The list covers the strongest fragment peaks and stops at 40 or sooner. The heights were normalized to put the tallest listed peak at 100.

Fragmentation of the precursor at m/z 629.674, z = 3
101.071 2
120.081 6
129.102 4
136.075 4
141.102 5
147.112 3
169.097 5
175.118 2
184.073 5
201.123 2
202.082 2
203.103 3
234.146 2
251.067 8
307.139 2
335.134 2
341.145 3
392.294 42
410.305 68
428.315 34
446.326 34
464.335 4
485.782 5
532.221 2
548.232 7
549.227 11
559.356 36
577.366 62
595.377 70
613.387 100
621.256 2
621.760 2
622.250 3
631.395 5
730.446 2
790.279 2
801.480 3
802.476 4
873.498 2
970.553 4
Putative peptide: SNTVDVSLTPAGDALVLSK (prob. 90%)
Cleavages seen: 6 of 18
Source protein: Ribosomal eL28/Mak16 domain-containing protein (D9Q98_008217, A0A9D4TG96)
Residues: 94-112
Protein's organism: Chlorella vulgaris
Precursor neutral mass: 1886.000 Da
Peak labels: 129.102 = y1-H2O, 147.112 = y1, 184.073 = b2-H2O, 202.082 = b2, 234.146 = y2, 341.145 = internal PAGD, 485.782 = y10++, 613.387 = y6-NH3, 802.476 = y8, 873.498 = y9, 970.553 = y10

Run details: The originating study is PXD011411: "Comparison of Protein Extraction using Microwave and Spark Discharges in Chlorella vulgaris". The sample was sourced from Chlorella vulgaris. Sample conditions: material: whole cells; treatment: spark discharge; extract: pellet; time: directly processed. Proteins were proteolysed with trypsin. Instrument = Q Exactive; fragmentation = HCD.